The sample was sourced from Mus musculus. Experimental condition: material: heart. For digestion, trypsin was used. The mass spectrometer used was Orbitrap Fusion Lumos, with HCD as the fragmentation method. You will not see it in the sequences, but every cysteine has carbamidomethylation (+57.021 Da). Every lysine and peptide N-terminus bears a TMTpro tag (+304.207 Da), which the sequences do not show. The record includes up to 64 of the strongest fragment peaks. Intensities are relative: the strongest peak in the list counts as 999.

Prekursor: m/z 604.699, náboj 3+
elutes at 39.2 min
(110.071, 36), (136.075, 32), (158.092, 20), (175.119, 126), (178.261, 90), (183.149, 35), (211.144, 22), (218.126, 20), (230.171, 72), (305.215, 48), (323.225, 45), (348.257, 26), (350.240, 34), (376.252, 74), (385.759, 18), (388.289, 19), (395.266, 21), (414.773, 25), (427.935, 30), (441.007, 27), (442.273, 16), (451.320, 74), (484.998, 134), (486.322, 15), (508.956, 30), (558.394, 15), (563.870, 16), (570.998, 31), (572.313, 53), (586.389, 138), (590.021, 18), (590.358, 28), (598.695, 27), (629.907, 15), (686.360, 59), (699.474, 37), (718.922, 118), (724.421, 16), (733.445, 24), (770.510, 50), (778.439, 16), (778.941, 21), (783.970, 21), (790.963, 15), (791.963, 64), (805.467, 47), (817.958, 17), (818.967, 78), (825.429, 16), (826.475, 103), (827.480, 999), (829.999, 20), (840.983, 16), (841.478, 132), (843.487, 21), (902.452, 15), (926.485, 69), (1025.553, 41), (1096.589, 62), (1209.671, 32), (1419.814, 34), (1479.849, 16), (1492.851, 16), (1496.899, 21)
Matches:
- APIIAVTRNPQTAR	0.99
Molecular formula: C73[13C]7H139N23[15N]2O22; Calculated monoisotopic mass: 1811.0702 Da; Intensity explained: 31%; Cleavages seen: 9 of 13; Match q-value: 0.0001
Peak labels: 158.092 [y_1-NH3], 175.119 [y_1], 305.215 [tag ion], 348.257 [a_1], 376.252 [b_1], 395.266 [internal PIIA], 558.394 [a_3], 563.870 [b_8(2+)], 572.313 [y_5], 586.389 [b_3], 598.695 [precursor-H2O(3+)], 686.360 [y_6], 699.474 [b_4], 718.922 [y_13(2+)], 733.445 [b_11(2+)], 770.510 [b_5], 783.970 [b_12(2+)], 825.429 [y_7-NH3], 926.485 [y_8-NH3], 1025.553 [y_9-NH3], 1096.589 [y_10-NH3], 1209.671 [y_11-NH3], 1419.814 [y_13-NH3]